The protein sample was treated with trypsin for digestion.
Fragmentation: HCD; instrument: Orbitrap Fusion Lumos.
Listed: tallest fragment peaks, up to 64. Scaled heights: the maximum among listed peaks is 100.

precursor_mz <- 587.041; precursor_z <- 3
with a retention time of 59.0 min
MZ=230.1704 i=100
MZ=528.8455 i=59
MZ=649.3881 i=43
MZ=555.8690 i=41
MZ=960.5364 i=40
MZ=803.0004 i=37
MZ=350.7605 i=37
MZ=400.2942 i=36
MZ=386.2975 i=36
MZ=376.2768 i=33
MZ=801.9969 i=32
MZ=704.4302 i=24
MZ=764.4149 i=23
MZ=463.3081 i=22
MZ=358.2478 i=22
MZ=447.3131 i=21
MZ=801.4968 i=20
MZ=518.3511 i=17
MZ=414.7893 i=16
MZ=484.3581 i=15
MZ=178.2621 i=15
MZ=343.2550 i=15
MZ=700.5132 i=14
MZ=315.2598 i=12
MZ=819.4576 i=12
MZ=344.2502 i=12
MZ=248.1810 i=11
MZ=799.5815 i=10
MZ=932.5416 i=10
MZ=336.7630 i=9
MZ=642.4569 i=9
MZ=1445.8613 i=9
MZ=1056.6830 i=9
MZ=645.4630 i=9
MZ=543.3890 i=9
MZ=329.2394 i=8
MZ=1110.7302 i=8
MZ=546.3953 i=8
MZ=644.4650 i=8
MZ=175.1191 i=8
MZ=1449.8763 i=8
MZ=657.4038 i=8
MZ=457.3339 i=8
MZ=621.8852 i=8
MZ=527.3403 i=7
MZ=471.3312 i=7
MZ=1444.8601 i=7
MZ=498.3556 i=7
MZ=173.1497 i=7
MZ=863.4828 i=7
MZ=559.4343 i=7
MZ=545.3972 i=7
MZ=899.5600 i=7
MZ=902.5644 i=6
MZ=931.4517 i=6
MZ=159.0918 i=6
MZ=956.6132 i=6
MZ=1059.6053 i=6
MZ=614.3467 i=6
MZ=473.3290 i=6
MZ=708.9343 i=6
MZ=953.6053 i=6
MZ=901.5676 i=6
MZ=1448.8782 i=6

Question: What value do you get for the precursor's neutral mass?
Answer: 1758.101 Da, from (m/z − 1.00728) × 3.

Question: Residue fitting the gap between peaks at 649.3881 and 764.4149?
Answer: The separation is 115.0268, consistent with aspartate (D) at residue mass 115.0269.

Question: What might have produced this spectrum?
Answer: [+229.1629]-IK[+229.1629]VPVDWSK[+229.1629] (99%)

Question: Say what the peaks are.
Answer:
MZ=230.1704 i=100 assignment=intact tag
MZ=528.8455 i=59 assignment=unknown
MZ=649.3881 i=43 assignment=y3
MZ=555.8690 i=41 assignment=b6 2+
MZ=960.5364 i=40 assignment=y6
MZ=803.0004 i=37 assignment=unknown
MZ=350.7605 i=37 assignment=b2 2+
MZ=400.2942 i=36 assignment=b3 2+
MZ=386.2975 i=36 assignment=unknown
MZ=376.2768 i=33 assignment=y1
MZ=801.9969 i=32 assignment=unknown
MZ=704.4302 i=24 assignment=unknown
MZ=764.4149 i=23 assignment=y4
MZ=463.3081 i=22 assignment=y2
MZ=358.2478 i=22 assignment=unknown
MZ=447.3131 i=21 assignment=unknown
MZ=801.4968 i=20 assignment=unknown
MZ=518.3511 i=17 assignment=unknown
MZ=414.7893 i=16 assignment=unknown
MZ=484.3581 i=15 assignment=unknown
MZ=178.2621 i=15 assignment=unknown
MZ=343.2550 i=15 assignment=b1
MZ=700.5132 i=14 assignment=b2
MZ=315.2598 i=12 assignment=a1
MZ=819.4576 i=12 assignment=unknown
MZ=344.2502 i=12 assignment=unknown
MZ=248.1810 i=11 assignment=unknown
MZ=799.5815 i=10 assignment=b3
MZ=932.5416 i=10 assignment=unknown
MZ=336.7630 i=9 assignment=unknown
MZ=642.4569 i=9 assignment=unknown
MZ=1445.8613 i=9 assignment=unknown
MZ=1056.6830 i=9 assignment=unknown
MZ=645.4630 i=9 assignment=unknown
MZ=543.3890 i=9 assignment=unknown
MZ=329.2394 i=8 assignment=unknown
MZ=1110.7302 i=8 assignment=b6
MZ=546.3953 i=8 assignment=unknown
MZ=644.4650 i=8 assignment=unknown
MZ=175.1191 i=8 assignment=unknown
MZ=1449.8763 i=8 assignment=unknown
MZ=657.4038 i=8 assignment=unknown
MZ=457.3339 i=8 assignment=unknown
MZ=621.8852 i=8 assignment=unknown
MZ=527.3403 i=7 assignment=unknown
MZ=471.3312 i=7 assignment=unknown
MZ=1444.8601 i=7 assignment=unknown
MZ=498.3556 i=7 assignment=b5 2+
MZ=173.1497 i=7 assignment=unknown
MZ=863.4828 i=7 assignment=y5
MZ=559.4343 i=7 assignment=unknown
MZ=545.3972 i=7 assignment=unknown
MZ=899.5600 i=7 assignment=unknown
MZ=902.5644 i=6 assignment=unknown
MZ=931.4517 i=6 assignment=unknown
MZ=159.0918 i=6 assignment=imm W
MZ=956.6132 i=6 assignment=unknown
MZ=1059.6053 i=6 assignment=y7
MZ=614.3467 i=6 assignment=unknown
MZ=473.3290 i=6 assignment=unknown
MZ=708.9343 i=6 assignment=y8 2+
MZ=953.6053 i=6 assignment=unknown
MZ=901.5676 i=6 assignment=unknown
MZ=1448.8782 i=6 assignment=unknown

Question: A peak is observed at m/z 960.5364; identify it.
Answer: m/z 960.5364 represents y6, namely the last 6 residues (PVDWSK), charge 1+.

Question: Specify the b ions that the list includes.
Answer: b1, b2, b3, b5 and b6.

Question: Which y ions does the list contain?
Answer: y1, y2, y3, y4, y5, y6, y7 and y8.